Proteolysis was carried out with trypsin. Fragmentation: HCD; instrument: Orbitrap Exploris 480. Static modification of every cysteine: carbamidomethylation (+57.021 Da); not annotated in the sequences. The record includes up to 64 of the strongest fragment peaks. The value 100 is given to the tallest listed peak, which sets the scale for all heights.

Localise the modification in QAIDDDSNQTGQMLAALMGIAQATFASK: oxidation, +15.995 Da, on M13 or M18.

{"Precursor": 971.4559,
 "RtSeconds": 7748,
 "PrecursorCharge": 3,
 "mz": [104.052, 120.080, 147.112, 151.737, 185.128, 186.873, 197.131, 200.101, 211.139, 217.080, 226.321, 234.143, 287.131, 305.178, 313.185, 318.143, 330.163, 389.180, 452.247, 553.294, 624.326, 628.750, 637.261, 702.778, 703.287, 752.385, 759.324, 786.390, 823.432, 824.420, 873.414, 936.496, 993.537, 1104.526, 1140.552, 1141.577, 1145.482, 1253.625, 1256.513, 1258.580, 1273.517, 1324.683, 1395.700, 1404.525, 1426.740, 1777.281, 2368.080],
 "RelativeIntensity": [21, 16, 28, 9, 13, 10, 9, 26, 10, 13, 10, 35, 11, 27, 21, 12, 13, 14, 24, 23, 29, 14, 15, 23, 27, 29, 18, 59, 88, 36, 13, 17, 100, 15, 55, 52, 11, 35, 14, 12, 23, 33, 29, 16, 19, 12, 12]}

Answer: M18 (QAIDDDSNQTGQMLAALM[Oxidation]GIAQATFASK). Ion evidence (y(11) at 1140.552, y(13) at 1324.683 and y(14) at 1395.700) fits M18, not M13.

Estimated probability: 90%
Annotated peaks:
mz,ion
104.052,imm(M)
120.080,imm(F)
147.112,y(1)
185.128,internal AI
200.101,b(2)
234.143,y(2)
287.131,internal QTG
305.178,y(3)
313.185,b(3)
318.143,internal LM[Oxidation]G
389.180,internal ALM[Oxidation]G
452.247,y(4)
553.294,y(5)
624.326,y(6)
752.385,y(7)
823.432,y(8)
936.496,y(9)
993.537,y(10)
1140.552,y(11)
1273.517,b(12)
1324.683,y(13)
1395.700,y(14)